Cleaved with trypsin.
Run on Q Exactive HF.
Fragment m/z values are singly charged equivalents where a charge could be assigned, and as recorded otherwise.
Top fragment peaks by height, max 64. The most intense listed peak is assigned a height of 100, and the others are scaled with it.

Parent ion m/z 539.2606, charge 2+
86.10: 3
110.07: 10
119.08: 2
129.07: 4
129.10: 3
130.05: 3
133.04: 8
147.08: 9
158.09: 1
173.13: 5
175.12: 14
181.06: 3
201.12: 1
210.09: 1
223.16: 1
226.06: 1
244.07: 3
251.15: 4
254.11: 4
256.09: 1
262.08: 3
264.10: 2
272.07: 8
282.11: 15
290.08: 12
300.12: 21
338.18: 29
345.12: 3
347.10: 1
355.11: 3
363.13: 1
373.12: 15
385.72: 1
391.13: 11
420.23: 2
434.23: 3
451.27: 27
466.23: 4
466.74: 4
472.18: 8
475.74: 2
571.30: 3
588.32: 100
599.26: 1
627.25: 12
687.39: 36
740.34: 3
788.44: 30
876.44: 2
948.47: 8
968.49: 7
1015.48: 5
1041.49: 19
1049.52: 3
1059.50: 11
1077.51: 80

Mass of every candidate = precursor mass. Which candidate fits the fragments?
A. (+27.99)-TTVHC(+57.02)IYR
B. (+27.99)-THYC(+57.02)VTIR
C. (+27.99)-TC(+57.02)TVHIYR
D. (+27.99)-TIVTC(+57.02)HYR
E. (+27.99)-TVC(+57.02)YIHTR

It's C: (+27.99)-TC(+57.02)TVHIYR. How many b and y ions does each candidate match? 7 for A, 3 for B, 12 for C, 5 for D and 3 for E.

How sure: probable, 90%
Annotation:
86.10  imm(L/I)
110.07  imm(H)
130.05  b1
133.04  imm(C(cam))
158.09  y1-17
173.13  int TV-28
175.12  y1
201.12  int TV
223.16  int HI-28
251.15  int HI
262.08  a2
272.07  b2-18
290.08  b2
338.18  y2
363.13  a3
373.12  b3-18
385.72  y6-18^2
391.13  b3
451.27  y3
466.23  y7-17^2
472.18  b4-18
571.30  y4-17
588.32  y4
599.26  a5
627.25  b5
687.39  y5
740.34  b6
788.44  y6
948.47  y7
1077.51  precursor